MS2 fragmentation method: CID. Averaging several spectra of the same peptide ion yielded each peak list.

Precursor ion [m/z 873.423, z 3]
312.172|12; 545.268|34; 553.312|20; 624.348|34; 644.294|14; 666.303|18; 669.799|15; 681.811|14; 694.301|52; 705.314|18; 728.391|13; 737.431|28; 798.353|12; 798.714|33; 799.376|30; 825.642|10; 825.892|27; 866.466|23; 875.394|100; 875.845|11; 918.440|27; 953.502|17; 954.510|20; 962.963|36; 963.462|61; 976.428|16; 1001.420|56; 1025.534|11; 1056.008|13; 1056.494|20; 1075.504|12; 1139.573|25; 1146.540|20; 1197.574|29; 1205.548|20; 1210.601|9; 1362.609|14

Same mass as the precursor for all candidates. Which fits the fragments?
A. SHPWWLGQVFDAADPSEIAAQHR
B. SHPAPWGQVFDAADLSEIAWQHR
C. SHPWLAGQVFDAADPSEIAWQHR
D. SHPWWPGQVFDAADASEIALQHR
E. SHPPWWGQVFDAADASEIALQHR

Answer: D
Matched b and y ion counts: 5 for A, 3 for B, 3 for C, 14 for D and 11 for E.

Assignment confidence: very strong
Annotation:
312.172: y2
553.312: y4
624.348: y5
737.431: y6
866.466: y7
953.502: y8
1139.573: y10
1210.601: y11
962.963: y18^2
1056.008: y19^2
1197.574: y21^2
798.714: y21^3
694.301: b5
976.428: b8
1075.504: b9
1205.548: b10-17
666.303: a5
644.294: internal PGQVFD
954.510: y8+i
963.462: y18^2+i
1056.494: y19^2+i